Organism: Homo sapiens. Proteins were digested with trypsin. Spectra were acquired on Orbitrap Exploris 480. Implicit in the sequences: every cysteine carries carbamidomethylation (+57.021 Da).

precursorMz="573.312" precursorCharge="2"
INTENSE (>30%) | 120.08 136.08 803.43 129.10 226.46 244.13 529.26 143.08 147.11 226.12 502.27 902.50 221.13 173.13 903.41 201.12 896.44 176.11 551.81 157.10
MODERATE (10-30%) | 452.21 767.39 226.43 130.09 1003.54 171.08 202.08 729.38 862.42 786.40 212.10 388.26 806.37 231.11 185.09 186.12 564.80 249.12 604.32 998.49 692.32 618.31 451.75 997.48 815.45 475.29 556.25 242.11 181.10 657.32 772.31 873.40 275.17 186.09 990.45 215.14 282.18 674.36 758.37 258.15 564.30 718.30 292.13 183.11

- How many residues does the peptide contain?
  10 amino acid residues.

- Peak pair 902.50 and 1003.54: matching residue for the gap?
  Difference 101.04, in line with threonine (T) (residue mass 101.05).

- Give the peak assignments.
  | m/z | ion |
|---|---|
| 803.43 | y7 |
| 129.10 | y1-H2O |
| 244.13 | b2 |
| 143.08 | b1 |
| 147.11 | y1 |
| 226.12 | b2-H2O |
| 502.27 | y9++ |
| 902.50 | y8 |
| 130.09 | y1-NH3 |
| 1003.54 | y9 |
| 729.38 | y6-NH3 |
| 786.40 | y7-NH3 |
| 388.26 | y3 |
| 564.80 | prec-NH3++ |
| 618.31 | y5 |
| 451.75 | y8++ |
| 275.17 | y2 |
| 758.37 | b7 |
| 258.15 | y2-NH3 |

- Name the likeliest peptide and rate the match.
  (carb)-VTVGKDDIQK
Conf.: strong, 90%
Competing matches: none close

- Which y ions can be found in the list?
  y1, y2, y3, y5, y7, y8 and y9.

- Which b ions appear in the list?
  b1, b2 and b7.

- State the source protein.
  Myosin-11 (MYH11, P35749), residues 69 to 78.

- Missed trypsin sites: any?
  The missed-cleavage count is 1, with no cut after K5.